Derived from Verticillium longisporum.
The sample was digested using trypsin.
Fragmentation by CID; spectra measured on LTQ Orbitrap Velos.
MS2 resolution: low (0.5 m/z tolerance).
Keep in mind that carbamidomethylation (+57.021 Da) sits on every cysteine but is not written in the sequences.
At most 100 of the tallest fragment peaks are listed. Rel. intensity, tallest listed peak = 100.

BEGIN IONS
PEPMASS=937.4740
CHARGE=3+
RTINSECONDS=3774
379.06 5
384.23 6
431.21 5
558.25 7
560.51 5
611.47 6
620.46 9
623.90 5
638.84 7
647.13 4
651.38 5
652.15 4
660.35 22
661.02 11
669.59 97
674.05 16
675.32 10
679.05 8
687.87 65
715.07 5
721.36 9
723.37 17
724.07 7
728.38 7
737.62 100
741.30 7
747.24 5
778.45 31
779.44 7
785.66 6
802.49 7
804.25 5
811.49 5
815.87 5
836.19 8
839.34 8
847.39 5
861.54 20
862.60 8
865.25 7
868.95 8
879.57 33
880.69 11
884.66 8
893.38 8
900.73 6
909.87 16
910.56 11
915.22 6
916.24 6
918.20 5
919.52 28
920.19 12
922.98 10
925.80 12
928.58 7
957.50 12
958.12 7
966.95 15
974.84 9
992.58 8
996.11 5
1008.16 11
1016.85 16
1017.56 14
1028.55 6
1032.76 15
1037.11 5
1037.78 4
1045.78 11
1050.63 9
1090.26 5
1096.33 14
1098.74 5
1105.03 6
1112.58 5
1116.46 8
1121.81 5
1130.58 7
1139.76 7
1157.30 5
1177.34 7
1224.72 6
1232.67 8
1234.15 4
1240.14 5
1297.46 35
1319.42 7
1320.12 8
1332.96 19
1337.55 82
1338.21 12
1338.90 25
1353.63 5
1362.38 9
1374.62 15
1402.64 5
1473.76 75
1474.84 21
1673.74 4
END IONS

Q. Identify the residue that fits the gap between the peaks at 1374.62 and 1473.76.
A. It works out to 99.14, which fits valine (V) (residue mass 99.07).

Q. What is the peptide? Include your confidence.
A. VPFLGLHYFDGAGVPTFLTGTSEADAK (0.99)

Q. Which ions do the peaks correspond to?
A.
620.46,y6+
721.36,y7+
778.45,y8+
879.57,y9+
992.58,y10+
1337.55,y13+
669.59,y13++
811.49,y17++
868.95,y18++
1234.15,y24++
623.90,b11++
1374.62,b13+
687.87,b13++
1473.76,b14+
737.62,b14++
909.87,b17++
966.95,b18++
1016.85,b19++
1045.78,b20++
1096.33,b21++
1297.46,b25++
1332.96,b26++
861.54,y9-H2O+
660.35,y13-H2O++
957.50,b18-H2O++
1008.16,b19-H2O++
779.44,y8+ M+1
862.60,y9-H2O+ M+1
880.69,y9+ M+1
1474.84,b14+ M+1

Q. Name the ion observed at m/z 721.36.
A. m/z 721.36 = y7+; the last 7 residues (TSEADAK), charge 1+.

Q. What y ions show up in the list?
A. y6, y7, y8, y9, y10, y13, y17, y18 and y24.

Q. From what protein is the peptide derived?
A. Uncharacterized protein (BN1723_006094, A0A0G4NDN0), residues 1636 to 1662 (shared; other genes: 5).